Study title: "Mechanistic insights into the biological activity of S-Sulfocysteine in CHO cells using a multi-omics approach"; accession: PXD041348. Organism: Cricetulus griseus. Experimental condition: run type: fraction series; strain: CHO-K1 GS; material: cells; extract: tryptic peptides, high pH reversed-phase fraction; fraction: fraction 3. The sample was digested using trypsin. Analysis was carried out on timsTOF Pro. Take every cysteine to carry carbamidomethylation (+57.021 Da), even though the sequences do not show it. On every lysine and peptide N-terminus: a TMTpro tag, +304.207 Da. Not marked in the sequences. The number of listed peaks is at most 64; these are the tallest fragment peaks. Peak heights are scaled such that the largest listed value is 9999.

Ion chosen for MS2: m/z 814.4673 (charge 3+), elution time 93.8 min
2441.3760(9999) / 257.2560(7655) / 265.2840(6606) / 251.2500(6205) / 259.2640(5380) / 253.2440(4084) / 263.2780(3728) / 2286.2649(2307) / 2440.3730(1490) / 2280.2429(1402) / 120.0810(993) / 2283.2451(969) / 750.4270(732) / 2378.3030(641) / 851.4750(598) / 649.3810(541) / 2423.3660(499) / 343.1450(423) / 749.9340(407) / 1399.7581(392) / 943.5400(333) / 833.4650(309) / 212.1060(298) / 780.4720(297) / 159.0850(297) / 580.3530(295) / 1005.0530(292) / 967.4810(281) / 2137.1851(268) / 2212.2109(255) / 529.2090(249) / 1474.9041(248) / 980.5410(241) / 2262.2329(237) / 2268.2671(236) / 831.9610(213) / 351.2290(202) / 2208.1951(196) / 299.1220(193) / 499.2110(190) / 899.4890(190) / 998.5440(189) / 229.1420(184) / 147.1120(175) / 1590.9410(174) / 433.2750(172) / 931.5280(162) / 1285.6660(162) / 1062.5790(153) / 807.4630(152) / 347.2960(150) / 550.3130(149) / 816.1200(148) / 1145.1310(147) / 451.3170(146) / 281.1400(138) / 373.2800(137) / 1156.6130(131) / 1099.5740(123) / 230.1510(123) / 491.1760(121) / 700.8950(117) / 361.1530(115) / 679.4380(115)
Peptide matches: {"QFSANDKVYTVEK": "90%"}
Error: +0.7 ppm; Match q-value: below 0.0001; Measured neutral mass: 2440.380 Da; Residues the ladder does not order: F2-D6
Fragment assignments:
2441.3760(9999) "precursor" / 257.2560(7655) "unassigned" / 265.2840(6606) "unassigned" / 251.2500(6205) "unassigned" / 259.2640(5380) "unassigned" / 253.2440(4084) "unassigned" / 263.2780(3728) "unassigned" / 2286.2649(2307) "unassigned" / 2440.3730(1490) "unassigned" / 2280.2429(1402) "unassigned" / 120.0810(993) "imm(F)" / 2283.2451(969) "unassigned" / 750.4270(732) "unassigned" / 2378.3030(641) "unassigned" / 851.4750(598) "unassigned" / 649.3810(541) "unassigned" / 2423.3660(499) "unassigned" / 343.1450(423) "unassigned" / 749.9340(407) "b8++" / 1399.7581(392) "b7" / 943.5400(333) "y5" / 833.4650(309) "unassigned" / 212.1060(298) "unassigned" / 780.4720(297) "y4" / 159.0850(297) "unassigned" / 580.3530(295) "y2" / 1005.0530(292) "y12++" / 967.4810(281) "b6" / 2137.1851(268) "unassigned" / 2212.2109(255) "unassigned" / 529.2090(249) "unassigned" / 1474.9041(248) "y7" / 980.5410(241) "unassigned" / 2262.2329(237) "unassigned" / 2268.2671(236) "unassigned" / 831.9610(213) "unassigned" / 351.2290(202) "unassigned" / 2208.1951(196) "unassigned" / 299.1220(193) "unassigned" / 499.2110(190) "unassigned" / 899.4890(190) "unassigned" / 998.5440(189) "unassigned" / 229.1420(184) "unassigned" / 147.1120(175) "unassigned" / 1590.9410(174) "unassigned" / 433.2750(172) "b1" / 931.5280(162) "b11++" / 1285.6660(162) "unassigned" / 1062.5790(153) "unassigned" / 807.4630(152) "unassigned" / 347.2960(150) "unassigned" / 550.3130(149) "unassigned" / 816.1200(148) "unassigned" / 1145.1310(147) "unassigned" / 451.3170(146) "y1" / 281.1400(138) "unassigned" / 373.2800(137) "unassigned" / 1156.6130(131) "unassigned" / 1099.5740(123) "unassigned" / 230.1510(123) "unassigned" / 491.1760(121) "unassigned" / 700.8950(117) "unassigned" / 361.1530(115) "unassigned" / 679.4380(115) "y3"